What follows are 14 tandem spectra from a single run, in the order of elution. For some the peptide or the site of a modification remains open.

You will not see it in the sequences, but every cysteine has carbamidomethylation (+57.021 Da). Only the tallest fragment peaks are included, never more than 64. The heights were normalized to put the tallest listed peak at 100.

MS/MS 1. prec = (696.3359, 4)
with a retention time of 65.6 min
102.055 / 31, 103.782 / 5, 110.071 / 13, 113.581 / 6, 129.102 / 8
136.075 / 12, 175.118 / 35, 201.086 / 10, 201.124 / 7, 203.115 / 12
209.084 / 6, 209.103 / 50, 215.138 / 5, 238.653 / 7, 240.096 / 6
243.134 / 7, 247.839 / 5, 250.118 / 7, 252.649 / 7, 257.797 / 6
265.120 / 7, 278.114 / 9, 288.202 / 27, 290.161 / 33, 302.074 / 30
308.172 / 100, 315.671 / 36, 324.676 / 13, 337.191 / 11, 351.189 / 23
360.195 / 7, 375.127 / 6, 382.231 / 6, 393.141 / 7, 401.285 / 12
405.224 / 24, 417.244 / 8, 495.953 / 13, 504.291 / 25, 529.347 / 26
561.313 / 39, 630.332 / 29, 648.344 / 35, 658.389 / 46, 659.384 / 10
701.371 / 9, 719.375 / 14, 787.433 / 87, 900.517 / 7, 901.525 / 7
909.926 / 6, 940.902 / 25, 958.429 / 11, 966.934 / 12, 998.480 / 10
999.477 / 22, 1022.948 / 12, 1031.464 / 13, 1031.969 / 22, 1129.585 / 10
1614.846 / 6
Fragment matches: {"y1+ +R": 175.118, "y2+ +I": 288.202, "y3+ +I": 401.285, "y4+ +Q": 529.347, "y5+ +E": 658.389, "y6+ +E": 787.433, "y7+ +I": 900.517, "y9+ +ND": 1129.585, "y14++": 909.926, "y15++ +N": 966.934, "y16++ +E": 1031.464, "b2+ +HA": 209.103, "b3+ +V": 308.172, "b4+ +P": 405.224, "b4++": 203.115, "b5+ +V": 504.291, "b5++": 252.649, "b6+ +G": 561.313, "b7+ +S": 648.344, "b7++": 324.676, "b8+ +A": 719.375, "b8++": 360.195, "b17++": 940.902, "y15-NH3++": 958.429, "y16-NH3++": 1022.948, "b3-H2O+": 290.161, "b7-H2O+": 630.332, "b7-H2O++": 315.671, "b8-H2O+": 701.371, "b8-H2O++": 351.189, "int AE": 201.086, "int IE-CO": 215.138, "int IE": 243.134, "int YN-CO": 250.118, "int YN": 278.114, "int YND": 393.141, "imm(E)": 102.055, "imm(H)": 110.071, "imm(Y)": 136.075, "y7+ iso1": 901.525, "y16++ iso1": 1031.969}
Best hit: HAVPVGSAENNM[+15.9949]QHYNDIEEQIIR picked at isotope +2, 98%
Formula: C117H182N36O41S; Intensity explained: 83%; Bond coverage: 17 of 23; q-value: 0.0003; Source protein: Plant UBX domain-containing protein 13 (PUX13, Q9C5G7); Species: Arabidopsis thaliana; Observed mass: 2781.314 Da (M+2 peak)

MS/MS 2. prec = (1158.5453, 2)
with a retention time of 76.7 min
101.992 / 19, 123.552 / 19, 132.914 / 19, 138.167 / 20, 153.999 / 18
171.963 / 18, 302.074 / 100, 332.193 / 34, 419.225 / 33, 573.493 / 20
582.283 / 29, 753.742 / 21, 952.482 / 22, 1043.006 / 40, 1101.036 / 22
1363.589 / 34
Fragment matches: {"y3+ +NAK": 332.193, "y4+ +S": 419.225, "y5+ +Y": 582.283, "y8+ +LQE": 952.482, "y18++": 1043.006, "b12+": 1363.589}
Best hit: DDYVGLRQEATDLQEYSNAK picked at isotope +1, 90%
Formula: C98H151N27O38; Intensity explained: 41%; Bond coverage: 5 of 19; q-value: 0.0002; Observed mass: 2315.076 Da (M+1 peak)

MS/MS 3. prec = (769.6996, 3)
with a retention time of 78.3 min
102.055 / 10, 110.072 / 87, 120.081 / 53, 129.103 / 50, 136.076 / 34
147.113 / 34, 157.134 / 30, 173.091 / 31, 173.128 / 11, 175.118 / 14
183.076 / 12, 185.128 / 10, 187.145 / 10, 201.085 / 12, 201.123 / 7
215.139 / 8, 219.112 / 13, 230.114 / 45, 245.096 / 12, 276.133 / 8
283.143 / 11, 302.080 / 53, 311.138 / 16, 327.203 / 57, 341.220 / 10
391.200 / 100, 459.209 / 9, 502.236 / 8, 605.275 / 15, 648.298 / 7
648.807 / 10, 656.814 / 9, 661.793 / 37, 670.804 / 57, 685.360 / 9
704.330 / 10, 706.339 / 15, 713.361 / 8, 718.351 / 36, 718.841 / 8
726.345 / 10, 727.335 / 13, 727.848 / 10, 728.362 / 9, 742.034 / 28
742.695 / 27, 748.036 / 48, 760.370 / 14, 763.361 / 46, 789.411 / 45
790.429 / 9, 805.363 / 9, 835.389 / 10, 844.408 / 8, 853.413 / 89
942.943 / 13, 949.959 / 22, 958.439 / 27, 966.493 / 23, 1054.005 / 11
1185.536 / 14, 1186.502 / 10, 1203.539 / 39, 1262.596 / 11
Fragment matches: {"y1+ +K": 147.113, "y3+ +PM[+15.9949]": 391.200, "y6+ +SVE": 706.339, "y7+ +F": 853.413, "y8+ +I": 966.493, "y13++": 760.370, "y19+++": 726.345, "b2+ +EA": 201.085, "b11+": 1203.539, "b12++ +H": 670.804, "b13++ +I": 727.335, "b15++ +FS": 844.408, "b17++ +VE": 958.439, "y1-H2O+": 129.103, "y3-CH4SO+": 327.203, "y4-H2O+": 502.236, "y7-CH4SO+": 789.411, "y7-H2O+": 835.389, "b2-H2O+": 183.076, "b11-H2O+": 1185.536, "b11-NH3+": 1186.502, "b12-H2O++": 661.793, "b13-H2O++": 718.351, "b13-NH3++": 718.841, "a1+": 102.055, "a2+": 173.091, "precursor-CH4SO+++": 748.036, "precursor-H2O+++": 763.361, "int VT-CO": 173.128, "int VT": 201.123, "int PM[+15.9949]": 245.096, "imm(H)": 110.072, "imm(F)": 120.081}
Best hit: EAEDDKVTSLDHIFSVEPM[+15.9949]K picked at isotope +1, 90%
Formula: C99H156N24O37S; Intensity explained: 68%; Bond coverage: 10 of 19; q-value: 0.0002; Observed mass: 2306.077 Da (M+1 peak)

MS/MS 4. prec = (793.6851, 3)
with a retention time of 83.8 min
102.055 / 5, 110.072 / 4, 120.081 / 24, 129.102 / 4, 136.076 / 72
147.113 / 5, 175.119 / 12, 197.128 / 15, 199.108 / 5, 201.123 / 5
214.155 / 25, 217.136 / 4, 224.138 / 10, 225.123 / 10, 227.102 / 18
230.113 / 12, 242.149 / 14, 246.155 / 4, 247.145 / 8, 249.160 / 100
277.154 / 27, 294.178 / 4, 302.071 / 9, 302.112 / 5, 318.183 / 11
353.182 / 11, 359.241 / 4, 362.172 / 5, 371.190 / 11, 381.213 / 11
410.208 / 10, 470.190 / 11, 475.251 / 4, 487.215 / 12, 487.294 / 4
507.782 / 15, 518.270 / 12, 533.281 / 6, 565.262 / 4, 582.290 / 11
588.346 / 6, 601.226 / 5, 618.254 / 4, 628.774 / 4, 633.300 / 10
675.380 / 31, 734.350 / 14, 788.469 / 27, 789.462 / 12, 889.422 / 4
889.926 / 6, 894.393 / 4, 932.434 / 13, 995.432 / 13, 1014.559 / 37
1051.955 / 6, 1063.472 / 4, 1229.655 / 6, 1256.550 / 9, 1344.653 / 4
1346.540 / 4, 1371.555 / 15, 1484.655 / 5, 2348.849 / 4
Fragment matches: {"y1+ +K": 147.113, "y2+ +F": 294.178, "y3+ +S": 381.213, "y4+ +H": 518.270, "y5+ +N[+0.9840]": 633.300, "y6+ +T": 734.350, "y8+ +TC": 995.432, "y11+ +GGF": 1256.550, "y11++": 628.774, "y12+ +D": 1371.555, "b2+ +YI": 277.154, "b8+": 894.393, "b14+": 1484.655, "y1-H2O+": 129.102, "a2+": 249.160, "int IS": 201.123, "imm(H)": 110.072, "imm(F)": 120.081, "imm(Y)": 136.076}
Best hit: YISGDNLMIDGGFTCTN[+0.9840]HSFK picked at isotope +1, 75%
Observed mass: 2378.033 Da (M+1 peak)

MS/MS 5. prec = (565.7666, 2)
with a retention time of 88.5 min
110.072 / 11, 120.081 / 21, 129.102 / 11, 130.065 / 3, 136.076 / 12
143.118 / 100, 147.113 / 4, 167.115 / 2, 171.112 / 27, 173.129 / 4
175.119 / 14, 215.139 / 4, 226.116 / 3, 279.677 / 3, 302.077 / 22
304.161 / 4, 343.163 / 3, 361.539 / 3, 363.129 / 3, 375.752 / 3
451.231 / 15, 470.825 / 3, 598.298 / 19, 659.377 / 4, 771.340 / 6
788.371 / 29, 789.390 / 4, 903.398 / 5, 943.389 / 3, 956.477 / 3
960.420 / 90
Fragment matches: {"y1+ +R": 175.119, "y2+ +E": 304.161, "y3+ +F": 451.231, "y4+ +F": 598.298, "y5+ +W[+3.9949]": 788.371, "y6+ +D": 903.398, "y7+ +G": 960.420, "b2+ +AV": 171.112, "b4+ +GD": 343.163, "y5-NH3+": 771.340, "y7-NH3+": 943.389, "a2+": 143.118, "int GDW[+3.9949]": 363.129, "imm(F)": 120.081}
Best hit: AVGDW[+3.9949]FFER, 90%
Formula: C53H71N13O15; Error: -0.5 ppm; Intensity explained: 78%; Bond coverage: 7 of 8; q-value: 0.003; Observed mass: 1129.519 Da

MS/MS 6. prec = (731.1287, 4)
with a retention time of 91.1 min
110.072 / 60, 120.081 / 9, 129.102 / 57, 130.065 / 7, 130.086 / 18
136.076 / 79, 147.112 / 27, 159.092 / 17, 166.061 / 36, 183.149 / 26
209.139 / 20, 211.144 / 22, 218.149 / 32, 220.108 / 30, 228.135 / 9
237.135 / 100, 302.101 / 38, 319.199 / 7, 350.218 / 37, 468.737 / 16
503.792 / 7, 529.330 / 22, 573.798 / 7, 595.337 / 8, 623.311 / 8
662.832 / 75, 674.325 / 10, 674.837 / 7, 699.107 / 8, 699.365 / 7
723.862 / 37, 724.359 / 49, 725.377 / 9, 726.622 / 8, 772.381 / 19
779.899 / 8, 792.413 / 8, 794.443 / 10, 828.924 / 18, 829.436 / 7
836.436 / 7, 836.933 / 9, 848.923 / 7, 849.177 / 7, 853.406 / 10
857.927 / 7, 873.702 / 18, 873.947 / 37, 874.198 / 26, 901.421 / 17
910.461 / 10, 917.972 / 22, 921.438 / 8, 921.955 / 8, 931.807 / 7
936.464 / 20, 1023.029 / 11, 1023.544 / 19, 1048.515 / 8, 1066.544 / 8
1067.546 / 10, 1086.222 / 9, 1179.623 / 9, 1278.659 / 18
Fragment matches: {"y1+ +K": 147.112, "y3+ +AT": 319.199, "y5+ +PI": 529.330, "y7+ +HQ": 794.443, "y15++": 901.421, "b9++": 503.792, "b14++": 792.413, "y1-H2O+": 129.102, "y1-NH3+": 130.086, "b4-NH3++": 211.144, "precursor-NH3++++": 726.622, "imm(H)": 110.072, "imm(F)": 120.081, "imm(Y)": 136.076, "imm(W)": 159.092}
Best hit: KPLVFQVGHLGEDYEEWVHQPIATK picked at isotope +1, 80%
Observed mass: 2920.486 Da (M+1 peak)

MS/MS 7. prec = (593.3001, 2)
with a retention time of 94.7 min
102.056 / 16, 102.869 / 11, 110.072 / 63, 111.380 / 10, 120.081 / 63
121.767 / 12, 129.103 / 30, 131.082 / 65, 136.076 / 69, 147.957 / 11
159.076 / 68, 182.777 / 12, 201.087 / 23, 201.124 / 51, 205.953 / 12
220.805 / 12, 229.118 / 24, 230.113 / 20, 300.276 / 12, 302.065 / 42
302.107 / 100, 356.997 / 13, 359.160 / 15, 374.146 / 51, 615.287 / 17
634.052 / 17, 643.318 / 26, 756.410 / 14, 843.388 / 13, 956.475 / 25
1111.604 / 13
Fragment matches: {"y2+ +HW[+31.9898]": 374.146, "y5+ +GLV": 643.318, "y6+ +L": 756.410, "y8+ +EA": 956.475, "b2+ +SA": 159.076, "b3+ +A": 230.113, "b4+ +E": 359.160, "a2+": 131.082, "imm(E)": 102.056, "imm(H)": 110.072}
Best hit: SAAEALGLVHW[+31.9898], 90%
Formula: C53H80N14O17; Error: +2.6 ppm; Intensity explained: 39%; Bond coverage: 6 of 10; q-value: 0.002; Observed mass: 1184.586 Da

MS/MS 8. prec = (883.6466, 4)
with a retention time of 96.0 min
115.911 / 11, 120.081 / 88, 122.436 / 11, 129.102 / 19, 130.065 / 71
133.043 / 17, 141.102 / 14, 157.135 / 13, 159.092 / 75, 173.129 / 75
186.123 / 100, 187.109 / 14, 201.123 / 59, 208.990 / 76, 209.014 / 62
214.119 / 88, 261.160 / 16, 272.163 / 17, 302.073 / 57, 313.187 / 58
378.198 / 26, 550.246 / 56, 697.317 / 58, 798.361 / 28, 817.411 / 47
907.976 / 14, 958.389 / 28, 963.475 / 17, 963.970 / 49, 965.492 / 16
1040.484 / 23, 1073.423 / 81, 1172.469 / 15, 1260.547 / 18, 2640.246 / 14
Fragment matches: {"y4+": 378.198, "y6+ +GD": 550.246, "y7+ +F": 697.317, "y8+ +T": 798.361, "y9+ +C": 958.389, "y10+ +D": 1073.423, "y11+ +V": 1172.469, "b7+": 817.411, "b17++": 963.475, "y1-H2O+": 129.102, "y2-H2O+": 186.123, "y2-NH3+": 187.109, "imm(F)": 120.081, "imm(C(cam))": 133.043, "imm(W)": 159.092, "b17++ iso1": 963.970}
Best hit: DFTKDPIFISGGEKDFQWCSVDCTFGDSSGK picked at isotope +1, 90%
Formula: C155H224N38O53S2; Intensity explained: 50%; Bond coverage: 9 of 30; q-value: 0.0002; Observed mass: 3530.557 Da (M+1 peak)

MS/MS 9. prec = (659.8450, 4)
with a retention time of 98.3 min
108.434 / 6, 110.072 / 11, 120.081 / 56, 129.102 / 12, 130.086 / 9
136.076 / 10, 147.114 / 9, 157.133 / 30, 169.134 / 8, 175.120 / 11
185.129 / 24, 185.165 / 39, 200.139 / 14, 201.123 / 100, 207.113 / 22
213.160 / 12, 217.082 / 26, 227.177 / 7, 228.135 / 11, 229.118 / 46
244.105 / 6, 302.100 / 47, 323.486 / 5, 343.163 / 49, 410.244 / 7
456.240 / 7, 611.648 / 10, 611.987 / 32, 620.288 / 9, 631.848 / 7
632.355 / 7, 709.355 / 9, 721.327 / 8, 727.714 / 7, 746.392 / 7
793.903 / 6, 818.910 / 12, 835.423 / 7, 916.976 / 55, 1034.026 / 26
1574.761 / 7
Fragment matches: {"y1+ +R": 175.120, "y10++": 631.848, "y13++ +MQD": 818.910, "y15++ +PV": 916.976, "y15+++": 611.648, "y17++ +SF": 1034.026, "b2+ +DL": 229.118, "b3+ +N": 343.163, "b4+ +L": 456.240, "a2+": 201.123, "int AL-CO": 157.133, "int AL": 185.129, "int LN-CO": 200.139, "int LL": 227.177, "int LN": 228.135, "imm(H)": 110.072, "imm(F)": 120.081, "y15+++ iso1": 611.987}
Best hit: DLNLLSFPVMQDHHHHALELLR picked at isotope +1, 90%
Formula: C118H183N35O32S; Intensity explained: 64%; Bond coverage: 8 of 21; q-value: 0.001; Source protein: Dof zinc finger protein DOF3.7 (DOF3.7, Q43385); Species: Arabidopsis thaliana; Observed mass: 2635.351 Da (M+1 peak)

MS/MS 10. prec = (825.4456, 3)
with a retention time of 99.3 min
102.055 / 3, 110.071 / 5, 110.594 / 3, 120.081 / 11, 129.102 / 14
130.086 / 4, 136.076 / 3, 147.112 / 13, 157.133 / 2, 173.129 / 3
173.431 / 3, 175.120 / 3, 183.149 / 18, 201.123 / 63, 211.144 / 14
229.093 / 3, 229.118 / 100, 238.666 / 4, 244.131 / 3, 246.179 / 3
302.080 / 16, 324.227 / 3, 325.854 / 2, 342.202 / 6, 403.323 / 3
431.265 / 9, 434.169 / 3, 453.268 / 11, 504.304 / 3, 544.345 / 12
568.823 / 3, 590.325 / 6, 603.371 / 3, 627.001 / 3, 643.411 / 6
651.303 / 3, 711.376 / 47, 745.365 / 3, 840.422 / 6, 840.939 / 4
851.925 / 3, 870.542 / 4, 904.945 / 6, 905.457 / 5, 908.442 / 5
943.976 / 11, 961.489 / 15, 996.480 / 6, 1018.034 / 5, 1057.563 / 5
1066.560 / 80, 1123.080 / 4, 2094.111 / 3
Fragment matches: {"y1+ +K": 147.112, "y2+ +V": 246.179, "y4+ +NA": 431.265, "y5+ +L": 544.345, "y6+ +V": 643.411, "y8+ +NL": 870.542, "y9++ +H": 504.304, "y10++ +E": 568.823, "y14++": 840.422, "y15++ +E": 904.945, "y16++ +I": 961.489, "y17++ +I": 1018.034, "y18++ +P": 1066.560, "y18+++": 711.376, "b2+ +DL": 229.118, "b3+ +I": 342.202, "y1-H2O+": 129.102, "y1-NH3+": 130.086, "y18-H2O++": 1057.563, "a2+": 201.123, "int IP-CO": 183.149, "int IP": 211.144, "int LIP": 324.227, "int PIIE": 453.268, "int PIIEH": 590.325, "imm(E)": 102.055, "imm(H)": 110.071, "imm(Y)": 136.076}
Best hit: DLIPIIEHYQDEHNLVLNAVK picked at isotope +1, 99%
Formula: C112H177N29O34; Intensity explained: 81%; Bond coverage: 14 of 20; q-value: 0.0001; Observed mass: 2473.315 Da (M+1 peak)

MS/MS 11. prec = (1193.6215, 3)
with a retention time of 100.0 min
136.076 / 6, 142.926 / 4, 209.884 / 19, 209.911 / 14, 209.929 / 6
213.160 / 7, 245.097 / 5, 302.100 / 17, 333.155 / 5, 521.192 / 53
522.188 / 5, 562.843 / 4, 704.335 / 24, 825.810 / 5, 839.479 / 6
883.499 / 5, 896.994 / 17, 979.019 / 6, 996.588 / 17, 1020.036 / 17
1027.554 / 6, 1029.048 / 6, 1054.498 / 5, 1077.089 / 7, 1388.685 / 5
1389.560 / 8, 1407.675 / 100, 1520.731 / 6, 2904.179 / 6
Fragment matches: {"y13+": 1407.675, "y13++": 704.335, "b2+ +VL": 213.160, "b9+": 1027.554, "b15++": 839.479, "b16++ +D": 896.994, "b18++ +YT": 1029.048, "b18-H2O++": 1020.036, "b19-NH3++": 1077.089, "imm(Y)": 136.076}
Best hit: VLSSVFEKHPELIVVDYTIPSAVNDNAELYSK picked at isotope +2, 60%
Observed mass: 3577.843 Da (M+2 peak)

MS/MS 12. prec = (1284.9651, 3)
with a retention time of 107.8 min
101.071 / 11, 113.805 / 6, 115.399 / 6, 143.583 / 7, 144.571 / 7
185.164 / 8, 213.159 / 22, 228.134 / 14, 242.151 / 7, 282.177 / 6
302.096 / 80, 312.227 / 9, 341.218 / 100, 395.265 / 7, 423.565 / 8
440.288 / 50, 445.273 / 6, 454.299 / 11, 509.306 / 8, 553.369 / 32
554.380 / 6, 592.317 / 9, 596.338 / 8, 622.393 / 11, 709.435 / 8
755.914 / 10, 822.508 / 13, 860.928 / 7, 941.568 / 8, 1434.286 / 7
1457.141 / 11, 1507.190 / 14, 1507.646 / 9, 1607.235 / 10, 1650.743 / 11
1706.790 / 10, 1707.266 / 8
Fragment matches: {"y4+": 445.273, "y5+ +M[+15.9949]": 592.317, "y27++": 1507.190, "y29++ +SL": 1607.235, "y30++ +S": 1650.743, "y31++ +L": 1707.266, "b2+ +VL": 213.159, "b3+ +Q": 341.218, "b4+ +V": 440.288, "b5+ +L": 553.369, "b9+": 941.568, "b6-H2O+": 622.393, "b7-H2O+": 709.435, "b8-H2O+": 822.508, "a2+": 185.164, "int QV": 228.134, "int LQ": 242.151, "int LQVL": 454.299, "imm(Q)": 101.071}
Best hit: VLQVLSSLTSTIDDSN[+0.9840]VGTDKETDQEEQNIM[+15.9949]QGLK, 30% / VLQVLSSLTSTIDDSNVGTDKETDQEEQN[+0.9840]IM[+15.9949]QGLK, 25% / VLQVLSSLTSTIDDSNVGTDKETDQEEQNIM[+15.9949]QGLK picked at isotope +1, 20% / VLQVLSSLTSTIDDSNVGTDKETDQEEQ[+0.9840]NIM[+15.9949]QGLK, 5%
Deamidation and a 13C precursor both add about 1 Da.
Observed mass: 3851.873 Da

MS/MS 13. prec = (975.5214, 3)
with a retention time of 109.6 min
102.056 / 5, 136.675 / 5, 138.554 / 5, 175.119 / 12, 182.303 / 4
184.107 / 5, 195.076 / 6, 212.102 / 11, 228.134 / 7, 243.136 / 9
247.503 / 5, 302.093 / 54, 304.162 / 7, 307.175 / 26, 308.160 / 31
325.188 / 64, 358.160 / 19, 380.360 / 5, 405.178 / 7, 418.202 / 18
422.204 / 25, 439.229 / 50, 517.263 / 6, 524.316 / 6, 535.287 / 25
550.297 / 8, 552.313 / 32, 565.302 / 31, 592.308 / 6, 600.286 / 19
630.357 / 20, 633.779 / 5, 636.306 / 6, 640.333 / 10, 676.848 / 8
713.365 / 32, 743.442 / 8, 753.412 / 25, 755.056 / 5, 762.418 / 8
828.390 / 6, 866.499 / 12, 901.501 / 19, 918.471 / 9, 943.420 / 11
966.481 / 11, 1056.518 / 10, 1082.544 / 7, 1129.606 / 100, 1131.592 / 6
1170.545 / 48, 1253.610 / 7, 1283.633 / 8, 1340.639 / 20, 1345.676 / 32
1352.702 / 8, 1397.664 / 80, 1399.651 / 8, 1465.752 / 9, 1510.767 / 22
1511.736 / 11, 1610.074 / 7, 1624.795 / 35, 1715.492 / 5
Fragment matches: {"y1+ +R": 175.119, "y2+ +E": 304.162, "y3+ +N": 418.202, "y4+ +V": 517.263, "y5+ +L": 630.357, "y6+ +L": 743.442, "y8+ +GT": 901.501, "y10+ +PM": 1129.606, "y10++": 565.302, "y12+ +SE": 1345.676, "b2+ +IE": 243.136, "b3+ +D": 358.160, "b5+ +IE": 600.286, "b6+ +L": 713.365, "b11+": 1253.610, "b12+ +V": 1352.702, "b12++": 676.848, "b13+ +L": 1465.752, "b20-NH3++": 1082.544, "imm(E)": 102.056}
Best hit: IEDIELPEKADVLISEPMGTLLVNER picked at isotope +1, 99%
Formula: C128H215N31O44S; Intensity explained: 33%; Bond coverage: 16 of 25; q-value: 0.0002; Observed mass: 2923.542 Da (M+1 peak)

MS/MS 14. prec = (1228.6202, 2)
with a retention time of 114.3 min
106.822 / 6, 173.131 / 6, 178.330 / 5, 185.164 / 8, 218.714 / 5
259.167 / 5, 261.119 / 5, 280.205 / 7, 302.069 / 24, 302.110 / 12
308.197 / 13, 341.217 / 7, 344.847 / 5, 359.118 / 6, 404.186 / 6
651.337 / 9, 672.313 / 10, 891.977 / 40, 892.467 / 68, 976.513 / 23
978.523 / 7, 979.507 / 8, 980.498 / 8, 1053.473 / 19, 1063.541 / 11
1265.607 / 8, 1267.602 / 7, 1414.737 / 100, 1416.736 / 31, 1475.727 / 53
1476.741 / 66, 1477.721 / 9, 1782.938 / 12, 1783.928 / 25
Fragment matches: {"y5+": 651.337, "y8+ +PDI": 976.513, "y9+ +S": 1063.541, "y13+": 1475.727, "y16+ +PPI": 1782.938, "y16++": 891.977, "b3+ +IVQ": 341.217, "b6+ +DDT": 672.313, "b9+ +PPI": 979.507, "a2+": 185.164, "int PPI": 308.197, "int QDD": 359.118, "y13+ iso1": 1476.741, "y16+ iso1": 1783.928}
Best hit: IVQDDTPPIPDSLSPDITDFLR picked at isotope +2, 90%
Formula: C109H172N26O38; Intensity explained: 46%; Bond coverage: 6 of 21; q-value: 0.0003; Observed mass: 2455.226 Da (M+2 peak)

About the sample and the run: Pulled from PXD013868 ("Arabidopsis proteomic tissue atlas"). The sample derives from Arabidopsis thaliana. Recorded for this sample: strain: Columbia-0; genotype: wild type. Proteins were cut into peptides with trypsin. Peptides were fragmented with HCD and the spectra were recorded on Q Exactive HF.